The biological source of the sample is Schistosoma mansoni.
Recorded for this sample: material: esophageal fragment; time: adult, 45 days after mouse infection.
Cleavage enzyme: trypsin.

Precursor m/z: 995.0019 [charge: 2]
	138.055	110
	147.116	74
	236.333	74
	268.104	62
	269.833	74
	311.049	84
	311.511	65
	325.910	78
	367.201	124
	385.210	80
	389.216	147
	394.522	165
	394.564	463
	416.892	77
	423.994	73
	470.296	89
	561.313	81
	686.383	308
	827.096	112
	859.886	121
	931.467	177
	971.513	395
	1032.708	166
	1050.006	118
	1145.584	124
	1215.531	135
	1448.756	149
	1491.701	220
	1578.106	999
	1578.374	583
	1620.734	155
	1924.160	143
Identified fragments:
971.513 → y9
686.383 → y6
1491.701 → y14
931.467 → b9
389.216 → y3
1145.584 → y11
385.210 → int. PTSV
Possible sequences: {"IPTSVMNTSSPTSPTVNQK": "90%"}
Modifications: none | Monoisotopic mass: 1987.9885 Da | Precursor error: +0.4 ppm | Bond coverage: 6 of 18 | Precursor neutral mass: 1987.989 Da | Order not shown by the fragments: I1-V5, M6-T8, P11-S13, P14-V16, N17-K19